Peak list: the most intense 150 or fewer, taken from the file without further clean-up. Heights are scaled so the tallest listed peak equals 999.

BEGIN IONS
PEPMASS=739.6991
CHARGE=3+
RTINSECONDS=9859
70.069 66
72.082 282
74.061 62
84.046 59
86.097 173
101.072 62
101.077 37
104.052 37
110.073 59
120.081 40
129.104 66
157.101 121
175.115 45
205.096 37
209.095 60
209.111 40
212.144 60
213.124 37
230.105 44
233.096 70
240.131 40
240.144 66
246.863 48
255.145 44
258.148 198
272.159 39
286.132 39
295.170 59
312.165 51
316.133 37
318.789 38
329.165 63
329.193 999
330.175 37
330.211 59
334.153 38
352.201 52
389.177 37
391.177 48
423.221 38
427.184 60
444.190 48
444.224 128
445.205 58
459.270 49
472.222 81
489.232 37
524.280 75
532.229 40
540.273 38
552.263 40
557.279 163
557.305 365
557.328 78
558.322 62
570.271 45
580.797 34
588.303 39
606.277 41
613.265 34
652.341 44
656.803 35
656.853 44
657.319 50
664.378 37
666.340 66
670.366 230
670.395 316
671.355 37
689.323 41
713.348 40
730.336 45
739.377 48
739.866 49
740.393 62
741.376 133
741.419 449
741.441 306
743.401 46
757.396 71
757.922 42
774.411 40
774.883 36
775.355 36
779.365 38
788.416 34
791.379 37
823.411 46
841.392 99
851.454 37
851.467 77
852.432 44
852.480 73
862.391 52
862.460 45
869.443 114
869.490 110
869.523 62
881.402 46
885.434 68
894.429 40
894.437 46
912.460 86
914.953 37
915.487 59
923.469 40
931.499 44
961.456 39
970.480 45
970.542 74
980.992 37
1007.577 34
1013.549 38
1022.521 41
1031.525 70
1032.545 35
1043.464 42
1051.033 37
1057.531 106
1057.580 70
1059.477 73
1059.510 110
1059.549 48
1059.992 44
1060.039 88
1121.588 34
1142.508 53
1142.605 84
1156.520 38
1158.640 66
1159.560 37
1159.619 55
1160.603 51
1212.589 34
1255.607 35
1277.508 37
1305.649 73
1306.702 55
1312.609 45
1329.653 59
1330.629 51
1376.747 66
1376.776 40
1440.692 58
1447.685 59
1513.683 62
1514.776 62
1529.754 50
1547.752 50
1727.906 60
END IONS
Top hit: VGTMTTIHAFTSTQAILDGPR (confidence 0.99)
Elemental formula: C96H157N27O31S | Error: -22.7 ppm | Taxon: Limosilactobacillus reuteri
Labelled peaks: [(329.193, "y3"), (741.419, "y7"), (557.305, "y5"), (670.395, "y6"), (72.082, "imm V"), (258.148, "b3"), (86.097, "imm L/I"), (444.224, "y4"), (157.101, "b2"), (869.490, "y8"), (1059.510, "b10"), (841.392, "b8"), (1060.039, "y20++ M+1"), (912.460, "b9"), (1142.605, "b11-H2O"), (472.222, "b5-H2O"), (851.467, "y8-H2O"), (970.542, "y9"), (852.480, "y8-H2O M+1"), (1305.649, "y12"), (757.396, "y14++"), (233.096, "internal TM"), (1057.580, "y10"), (129.104, "a2"), (240.144, "b3-H2O"), (1158.640, "y11"), (1376.747, "y13"), (74.061, "imm T"), (101.072, "imm Q"), (427.184, "y4-NH3"), (1727.906, "y16"), (84.046, "imm Q-NH3"), (110.073, "imm H"), (352.201, "internal TIH"), (312.165, "y3-NH3"), (1330.629, "b13-H2O"), (1160.603, "b11"), (1529.754, "b15-H2O"), (1547.752, "b15"), (1059.549, "y20++"), (823.411, "b8-H2O"), (894.437, "b9-H2O"), (175.115, "y1"), (730.336, "b14-NH3++"), (255.145, "y2-NH3"), (852.432, "y8-NH3"), (1022.521, "y19-NH3++"), (120.081, "imm F"), (774.411, "b15++"), (540.273, "y5-NH3"), (1051.033, "y20-NH3++"), (104.052, "imm M"), (389.177, "b4"), (914.953, "y17++"), (580.797, "b11++")]

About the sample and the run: Cells removed by repeated centrifugation and 0.45 µm filtration; vesicles pelleted by ultracentrifugation. Pellets lysed by pressure in n-propanol/ammonium bicarbonate; pressure-cycling trypsin digestion; C18 nano-LC 180 min gradient, TripleTOF 5600 data-dependent MS/MS. Recorded for this sample: organism: Lactobacillus reuteri; strain: ATCC 23272; material: cell pellet; time: 60 h growth; medium: MRS broth, anaerobic. The digesting enzyme was trypsin. Note that the instrument was TripleTOF 5600.